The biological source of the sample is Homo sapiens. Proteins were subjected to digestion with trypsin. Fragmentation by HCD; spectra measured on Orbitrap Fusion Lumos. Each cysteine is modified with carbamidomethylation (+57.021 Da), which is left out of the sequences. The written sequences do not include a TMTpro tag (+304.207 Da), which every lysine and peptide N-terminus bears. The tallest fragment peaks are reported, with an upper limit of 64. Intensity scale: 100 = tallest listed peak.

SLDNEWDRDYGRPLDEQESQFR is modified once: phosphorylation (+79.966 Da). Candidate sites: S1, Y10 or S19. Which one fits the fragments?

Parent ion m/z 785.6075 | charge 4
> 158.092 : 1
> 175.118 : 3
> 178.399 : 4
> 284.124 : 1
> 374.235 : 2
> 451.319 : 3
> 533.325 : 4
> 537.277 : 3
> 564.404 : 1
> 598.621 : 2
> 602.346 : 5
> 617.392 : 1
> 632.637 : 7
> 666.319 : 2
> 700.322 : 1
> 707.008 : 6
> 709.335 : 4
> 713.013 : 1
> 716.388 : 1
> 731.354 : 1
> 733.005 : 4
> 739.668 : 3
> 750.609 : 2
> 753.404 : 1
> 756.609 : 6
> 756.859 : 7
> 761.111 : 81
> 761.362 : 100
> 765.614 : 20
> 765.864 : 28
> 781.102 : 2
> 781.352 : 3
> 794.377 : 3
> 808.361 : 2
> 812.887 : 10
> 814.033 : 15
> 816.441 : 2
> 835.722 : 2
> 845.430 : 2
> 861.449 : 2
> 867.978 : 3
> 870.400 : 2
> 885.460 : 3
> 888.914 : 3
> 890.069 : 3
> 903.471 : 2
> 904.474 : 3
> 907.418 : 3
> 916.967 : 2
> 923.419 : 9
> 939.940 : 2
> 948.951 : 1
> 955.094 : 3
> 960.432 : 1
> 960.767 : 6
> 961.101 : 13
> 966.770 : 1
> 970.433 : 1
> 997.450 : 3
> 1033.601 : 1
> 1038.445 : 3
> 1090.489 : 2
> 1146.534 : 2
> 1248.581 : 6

Localized to S1: S(ph)LDNEWDRDYGRPLDEQESQFR. Fits S1, not Y10: y15 3+ at 632.637, y13 2+ at 812.887 and y19 3+ at 814.033. Looking at y13 2+ at 812.887, y19 3+ at 814.033 and y7 at 923.419, the match is with S1, not with S19.

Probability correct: 99%
Ions assigned:
y1-NH3 158.092
y1 175.118
y4 537.277
b3-H3PO4 602.346
y15 3+ 632.637
y5 666.319
b3 700.322
b9-H3PO4 2+ 709.335
b4-H3PO4 716.388
y12 2+ 731.354
y17 3+ 733.005
b15 3+ 739.668
p-H3PO4 4+ 761.111
p-H3PO4 4+ isotope 761.362
p-H2O 4+ 781.102
p-NH3 4+ 781.352
y6 794.377
y13 2+ 812.887
y19 3+ 814.033
b5-H3PO4 845.430
y14 2+ 870.400
y21 3+ 890.069
y7 923.419
y15-NH3 2+ 939.940
y16-NH3 2+ 997.450
y8 1038.445
y17-NH3 2+ 1090.489
b7-H3PO4 1146.534
y10 1248.581